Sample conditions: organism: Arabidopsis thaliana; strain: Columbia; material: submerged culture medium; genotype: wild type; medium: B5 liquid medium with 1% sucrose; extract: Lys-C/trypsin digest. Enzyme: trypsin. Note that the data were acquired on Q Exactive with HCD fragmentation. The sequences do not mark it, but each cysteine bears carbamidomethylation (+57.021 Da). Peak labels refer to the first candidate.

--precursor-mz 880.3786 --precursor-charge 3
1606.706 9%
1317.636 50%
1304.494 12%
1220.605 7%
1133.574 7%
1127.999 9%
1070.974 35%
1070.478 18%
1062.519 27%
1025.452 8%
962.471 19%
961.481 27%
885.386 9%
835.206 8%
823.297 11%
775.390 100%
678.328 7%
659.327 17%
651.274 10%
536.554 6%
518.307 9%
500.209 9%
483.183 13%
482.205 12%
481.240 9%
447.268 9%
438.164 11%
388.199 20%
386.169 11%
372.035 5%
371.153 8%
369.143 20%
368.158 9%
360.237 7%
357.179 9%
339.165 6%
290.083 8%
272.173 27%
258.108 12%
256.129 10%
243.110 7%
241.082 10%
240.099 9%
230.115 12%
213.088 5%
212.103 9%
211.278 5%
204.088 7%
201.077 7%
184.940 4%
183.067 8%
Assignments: 360.24 = y3+; 447.27 = y4+; 518.31 = y5+; 678.33 = y6+; 775.39 = y7+; 388.20 = y7++; 961.48 = y8+; 481.24 = y8++; 1062.52 = y9+; 1133.57 = y10+; 1220.61 = y11+; 1317.64 = y12+; 659.33 = y12++; 1606.71 = y14+; 885.39 = y15++; 1070.48 = y19++; 258.11 = b2+; 386.17 = b3+; 500.21 = b4+; 240.10 = b2-H2O+; 241.08 = b2-NH3+; 368.16 = b3-H2O+; 369.14 = b3-NH3+; 482.21 = b4-H2O+; 483.18 = b4-NH3+; 651.27 = b6-NH3+; 1304.49 = b11-H2O+; 230.12 = a2+; 212.10 = int NP; 243.11 = int QN; 256.13 = int PAS; 290.08 = int CE; 357.18 = int PSAT; 1070.97 = y19++ isotope
Best match: QEQNPASDYCEPSATWPCASGKR
Assignment confidence: high, 99%
Not ruled out: n/a
PTMs: only the fixed ones
Molecular formula: C109H163N33O40S2
Theoretical neutral mass: 2638.1176 Da
Intensity explained: 78%
Bond coverage: 15 of 22